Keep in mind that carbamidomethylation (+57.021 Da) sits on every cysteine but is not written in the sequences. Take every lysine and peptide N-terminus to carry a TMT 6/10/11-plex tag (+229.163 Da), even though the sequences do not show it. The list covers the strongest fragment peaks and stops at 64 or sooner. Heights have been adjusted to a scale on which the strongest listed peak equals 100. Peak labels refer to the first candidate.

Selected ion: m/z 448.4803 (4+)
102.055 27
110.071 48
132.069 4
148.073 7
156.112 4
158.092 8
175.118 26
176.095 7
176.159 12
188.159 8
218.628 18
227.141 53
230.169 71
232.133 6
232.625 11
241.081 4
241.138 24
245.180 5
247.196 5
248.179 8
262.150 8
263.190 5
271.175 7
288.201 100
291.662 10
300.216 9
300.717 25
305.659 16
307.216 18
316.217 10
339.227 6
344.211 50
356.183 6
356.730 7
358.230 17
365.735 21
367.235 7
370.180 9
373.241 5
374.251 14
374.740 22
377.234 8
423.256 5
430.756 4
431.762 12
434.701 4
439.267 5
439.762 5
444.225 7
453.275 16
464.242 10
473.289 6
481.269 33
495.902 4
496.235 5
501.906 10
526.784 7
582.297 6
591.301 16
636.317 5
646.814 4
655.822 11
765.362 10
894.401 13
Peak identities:
288.201  y(2)
230.169  cleaved tag
344.211  b(1)
110.071  imm. H
481.269  b(2)
102.055  imm. E
175.118  y(1)
241.138  b(2)^2+
591.301  y(7)^2+
305.659  b(3)^2+
453.275  a(2)
655.822  y(8)^2+
232.625  b(2)-NH3^2+
501.906  b(8)^3+
765.362  internal EM(+31.99)KD
464.242  b(2)-NH3
316.217  a(1)
370.180  b(4)^2+
158.092  y(1)-NH3
444.225  precursor-NH3^4+
526.784  y(6)^2+
271.175  y(2)-NH3
582.297  y(7)-H2O^2+
232.133  b(2)-H2O^2+
473.289  internal KD
636.317  internal M(+31.99)KD
434.701  b(5)^2+
646.814  y(8)-H2O^2+
Matches:
1) NHEEEM(+31.99)KDLR (prob. 0.90)
PTMs: dioxidation on M6 | Formula: C68[13C]8H125N19[15N]2O26S | Monoisotopic mass: 1789.9034 Da | Precursor mass error: -6.3 ppm | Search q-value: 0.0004 | From protein: Keratin, type I cytoskeletal 10 (KRT10, P13645) | Residues whose order the peaks leave open: M6-D8

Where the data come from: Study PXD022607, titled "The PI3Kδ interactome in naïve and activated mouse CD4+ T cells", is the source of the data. This sample is of Mus musculus origin. Conditions of this sample: material: CD4+ T cell blasts; extract: streptavidin affinity purification; mixed: p110δ-AviTag vs control pull-down, unstimulated vs TCR-stimulated. enzyme=trypsin. Data were collected with HCD fragmentation on Q Exactive Plus.